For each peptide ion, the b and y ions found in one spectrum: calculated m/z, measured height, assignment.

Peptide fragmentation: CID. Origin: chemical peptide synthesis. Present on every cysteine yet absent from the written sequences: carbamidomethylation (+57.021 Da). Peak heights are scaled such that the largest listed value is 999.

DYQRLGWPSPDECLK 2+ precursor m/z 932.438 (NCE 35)
(420.228, 50) <y3>
(549.270, 210) <y4>
(563.257, 60) <b4>
(658.307, 10) <b11^2>
(664.297, 20) <y5>
(676.341, 60) <b5>
(722.828, 20) <b12^2>
(729.364, 60) <y12^2>
(733.363, 110) <b6>
(761.350, 240) <y6>
(793.393, 50) <y13^2>
(802.844, 40) <b13^2>
(848.382, 70) <y7>
(859.386, 80) <b14^2>
(874.925, 999) <y14^2>
(919.442, 539) <b7>
(945.435, 380) <y8>
(1016.495, 40) <b8>
(1103.527, 210) <b9>
(1131.514, 80) <y9>
(1188.535, 100) <y10>
(1200.580, 40) <b10>
(1301.620, 60) <y11>
(1315.607, 360) <b11>
(1444.649, 100) <b12>
(1457.721, 20) <y12>
(1604.680, 40) <b13>
(1717.764, 70) <b14>

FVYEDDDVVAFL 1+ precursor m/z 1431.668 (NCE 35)
(654.277, 40) <b5>
(769.304, 50) <b6>
(778.398, 30) <y7>
(884.331, 70) <b7>
(893.425, 30) <y8>
(983.399, 330) <b8>
(1082.468, 450) <b9>
(1153.505, 599) <b10>
(1185.531, 70) <y10>
(1284.599, 50) <y11>
(1300.573, 999) <b11>

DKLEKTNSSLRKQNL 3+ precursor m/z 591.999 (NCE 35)
(244.129, 50) <b2>
(246.145, 10) <y2>
(357.213, 60) <b3>
(358.203, 20) <b6^2>
(374.203, 10) <y3>
(458.740, 10) <b8^2>
(473.277, 40) <y8^2>
(486.256, 50) <b4>
(502.298, 20) <y4>
(530.299, 60) <y9^2>
(558.798, 30) <b10^2>
(580.823, 440) <y10^2>
(614.351, 20) <b5>
(636.849, 60) <b11^2>
(644.870, 290) <y11^2>
(658.399, 30) <y5>
(700.896, 190) <b12^2>
(709.392, 559) <y12^2>
(715.398, 10) <b6>
(764.926, 70) <b13^2>
(765.934, 999) <y13^2>
(771.484, 30) <y6>
(821.947, 50) <b14^2>
(858.516, 20) <y7>
(945.548, 10) <y8>
(1160.638, 10) <y10>

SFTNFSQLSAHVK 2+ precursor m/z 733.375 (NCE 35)
(235.108, 40) <b2>
(246.181, 50) <y2>
(336.155, 40) <b3>
(383.240, 130) <y3>
(450.198, 40) <b4>
(454.277, 240) <y4>
(508.780, 60) <y9^2>
(541.309, 490) <y5>
(565.801, 180) <y10^2>
(597.267, 200) <b5>
(610.788, 20) <b11^2>
(616.325, 839) <y11^2>
(654.393, 320) <y6>
(660.323, 40) <b12^2>
(684.299, 40) <b6>
(689.859, 50) <y12^2>
(782.452, 170) <y7>
(812.357, 40) <b7>
(869.484, 999) <y8>
(925.441, 130) <b8>
(1012.473, 60) <b9>
(1016.552, 350) <y9>
(1083.510, 30) <b10>
(1130.595, 160) <y10>
(1220.569, 150) <b11>
(1231.643, 130) <y11>
(1319.638, 190) <b12>

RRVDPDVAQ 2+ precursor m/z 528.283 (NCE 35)
(218.114, 70) <y2>
(264.156, 430) <b4^2>
(313.210, 200) <b2>
(317.182, 90) <y3>
(370.196, 999) <b6^2>
(412.278, 80) <b3>
(419.730, 100) <b7^2>
(432.209, 20) <y4>
(450.233, 40) <y8^2>
(455.249, 280) <b8^2>
(739.385, 90) <b6>
(899.458, 10) <y8>
(909.490, 30) <b8>

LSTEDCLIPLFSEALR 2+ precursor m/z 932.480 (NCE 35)
(288.203, 48) <y2>
(359.240, 238) <y3>
(431.214, 32) <b4>
(488.283, 95) <y4>
(546.241, 174) <b5>
(575.315, 555) <y5>
(579.848, 48) <y10^2>
(659.863, 48) <y11^2>
(706.271, 143) <b6>
(722.383, 396) <y6>
(781.898, 32) <y13^2>
(819.355, 507) <b7>
(832.422, 95) <y14^2>
(835.467, 111) <y7>
(875.938, 16) <y15^2>
(1029.492, 32) <b9>
(1045.604, 999) <y9>
(1142.576, 127) <b10>
(1158.688, 285) <y10>
(1289.645, 190) <b11>
(1318.719, 238) <y11>
(1376.677, 32) <b12>
(1433.746, 143) <y12>
(1505.719, 32) <b13>
(1576.756, 16) <b14>
(1689.840, 48) <b15>

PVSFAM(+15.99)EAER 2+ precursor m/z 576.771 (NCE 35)
(175.119, 10) <y1>
(197.128, 120) <b2>
(284.160, 70) <b3>
(304.162, 20) <y2>
(375.199, 50) <y3>
(431.229, 30) <b4>
(435.195, 10) <y7^2>
(478.711, 40) <y8^2>
(502.266, 30) <b5>
(504.241, 50) <y4>
(528.245, 30) <y9^2>
(649.301, 10) <b6>
(651.277, 120) <y5>
(722.314, 200) <y6>
(778.344, 20) <b7>
(849.381, 20) <b8>
(869.382, 170) <y7>
(956.414, 999) <y8>
(978.424, 30) <b9>
(1055.483, 50) <y9>

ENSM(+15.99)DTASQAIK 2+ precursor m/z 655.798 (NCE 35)
(244.093, 88) <b2>
(260.197, 235) <y2>
(331.125, 441) <b3>
(459.293, 382) <y4>
(478.160, 88) <b4>
(490.740, 147) <y9^2>
(534.255, 617) <y10^2>
(546.325, 999) <y5>
(591.277, 264) <y11^2>
(593.187, 176) <b5>
(617.362, 793) <y6>
(694.235, 29) <b6>
(718.409, 470) <y7>
(765.272, 88) <b7>
(833.436, 676) <y8>
(852.304, 29) <b8>
(980.363, 176) <b9>
(1051.400, 59) <b10>
(1067.504, 294) <y10>
(1164.484, 323) <b11>

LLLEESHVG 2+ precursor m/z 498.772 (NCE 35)
(175.108, 10) <y2>
(200.103, 20) <y4^2>
(227.175, 330) <b2>
(312.167, 30) <y3>
(340.259, 80) <b3>
(385.688, 180) <y7^2>
(399.199, 80) <y4>
(411.721, 50) <b7^2>
(442.230, 60) <y8^2>
(461.256, 160) <b8^2>
(469.302, 90) <b4>
(528.241, 120) <y5>
(598.345, 40) <b5>
(657.284, 260) <y6>
(685.377, 20) <b6>
(770.368, 999) <y7>
(822.436, 70) <b7>
(883.452, 40) <y8>